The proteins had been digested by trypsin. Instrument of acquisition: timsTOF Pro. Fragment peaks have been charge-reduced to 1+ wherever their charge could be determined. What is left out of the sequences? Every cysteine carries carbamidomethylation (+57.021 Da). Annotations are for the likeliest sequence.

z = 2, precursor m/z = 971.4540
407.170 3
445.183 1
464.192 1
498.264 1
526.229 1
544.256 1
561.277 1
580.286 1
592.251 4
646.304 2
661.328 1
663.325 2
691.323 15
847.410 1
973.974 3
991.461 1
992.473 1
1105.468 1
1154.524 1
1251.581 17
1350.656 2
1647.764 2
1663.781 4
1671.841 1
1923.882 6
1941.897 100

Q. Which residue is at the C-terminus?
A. Lysine, symbol K.

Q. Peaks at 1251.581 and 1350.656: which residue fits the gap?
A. The residue mass of valine (V) is 99.068, which matches the gap of 99.075.

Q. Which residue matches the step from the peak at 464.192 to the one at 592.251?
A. The interval measures 128.059 and matches glutamine (Q), residue mass 128.059.

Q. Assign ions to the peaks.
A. 498.264 -> y4, 661.328 -> y5 +Y, 847.410 -> y6 +W, 991.461 -> y8 +GS, 1154.524 -> y9 +Y, 1251.581 -> y10 +P, 1350.656 -> y11 +V, 1663.781 -> y14 +QGQ, 407.170 -> b3 +FMQ, 464.192 -> b4 +G, 592.251 -> b5 +Q, 691.323 -> b6 +V, 663.325 -> a6, 1941.897 -> precursor, 445.183 -> int. MQGQ

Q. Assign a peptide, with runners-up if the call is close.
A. FMQGQVPYGSWYDHVK
Reliability: 0.99

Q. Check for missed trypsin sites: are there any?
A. No missed sites.

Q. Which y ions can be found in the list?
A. y4, y5, y6, y8, y9, y10, y11 and y14.